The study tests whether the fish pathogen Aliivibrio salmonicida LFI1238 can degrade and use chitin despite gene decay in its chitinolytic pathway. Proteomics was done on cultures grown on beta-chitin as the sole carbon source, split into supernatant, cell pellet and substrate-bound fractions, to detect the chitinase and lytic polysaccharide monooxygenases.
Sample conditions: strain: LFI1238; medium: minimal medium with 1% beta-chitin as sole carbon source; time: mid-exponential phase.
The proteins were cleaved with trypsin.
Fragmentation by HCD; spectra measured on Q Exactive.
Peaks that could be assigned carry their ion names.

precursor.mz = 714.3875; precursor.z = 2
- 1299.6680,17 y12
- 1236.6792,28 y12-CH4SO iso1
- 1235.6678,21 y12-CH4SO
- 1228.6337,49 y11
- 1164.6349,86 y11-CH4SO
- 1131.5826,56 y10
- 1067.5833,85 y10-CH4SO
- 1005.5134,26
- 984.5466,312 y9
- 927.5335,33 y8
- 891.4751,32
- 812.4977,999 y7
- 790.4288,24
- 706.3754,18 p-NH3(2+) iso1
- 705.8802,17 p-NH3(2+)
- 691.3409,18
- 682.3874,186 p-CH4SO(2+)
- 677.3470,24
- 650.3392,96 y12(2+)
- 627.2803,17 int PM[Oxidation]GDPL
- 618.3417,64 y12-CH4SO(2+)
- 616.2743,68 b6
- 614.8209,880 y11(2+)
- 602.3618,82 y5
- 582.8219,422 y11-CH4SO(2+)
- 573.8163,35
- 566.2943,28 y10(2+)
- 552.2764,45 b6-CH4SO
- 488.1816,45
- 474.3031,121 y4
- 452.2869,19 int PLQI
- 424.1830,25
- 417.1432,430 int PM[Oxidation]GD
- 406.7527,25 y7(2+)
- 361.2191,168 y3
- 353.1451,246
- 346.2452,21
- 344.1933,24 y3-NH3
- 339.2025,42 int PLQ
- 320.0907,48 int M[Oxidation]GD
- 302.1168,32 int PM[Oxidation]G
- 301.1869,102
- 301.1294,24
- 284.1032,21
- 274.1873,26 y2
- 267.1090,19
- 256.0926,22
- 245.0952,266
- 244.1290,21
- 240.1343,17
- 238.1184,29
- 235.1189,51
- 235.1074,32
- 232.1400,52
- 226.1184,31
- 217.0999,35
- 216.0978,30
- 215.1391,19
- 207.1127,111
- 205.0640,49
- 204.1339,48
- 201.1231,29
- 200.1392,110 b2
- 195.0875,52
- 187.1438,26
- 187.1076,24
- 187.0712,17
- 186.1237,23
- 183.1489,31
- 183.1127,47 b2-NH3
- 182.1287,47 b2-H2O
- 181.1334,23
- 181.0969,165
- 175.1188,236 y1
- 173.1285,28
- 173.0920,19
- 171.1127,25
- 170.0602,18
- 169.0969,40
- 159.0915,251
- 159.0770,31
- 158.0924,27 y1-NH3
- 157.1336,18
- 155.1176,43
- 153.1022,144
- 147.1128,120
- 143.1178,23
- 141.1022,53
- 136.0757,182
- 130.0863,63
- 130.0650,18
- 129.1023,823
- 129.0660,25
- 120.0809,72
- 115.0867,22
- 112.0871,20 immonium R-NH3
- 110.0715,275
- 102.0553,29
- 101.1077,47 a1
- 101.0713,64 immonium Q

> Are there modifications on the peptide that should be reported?
Yes, it is modified: oxidation on M4.

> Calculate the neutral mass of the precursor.
The expression (m/z − 1.00728) × 2 evaluates to 1426.760 Da.

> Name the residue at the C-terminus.
Residue: arginine (R).

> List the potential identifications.
KAPM[Oxidation]GDPLQISVR
ID confidence: very high, 99%

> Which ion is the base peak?
The peak at m/z 812.4977 comes from y7, that is, the last 7 residues (PLQISVR), charge 1+.

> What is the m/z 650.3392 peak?
You are looking at y12(2+) at m/z 650.3392, which corresponds to the last 12 residues (APMGDPLQISVR), charge 2+.

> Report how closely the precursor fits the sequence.
theoretical_mz=714.3874; error=+0.1 ppm.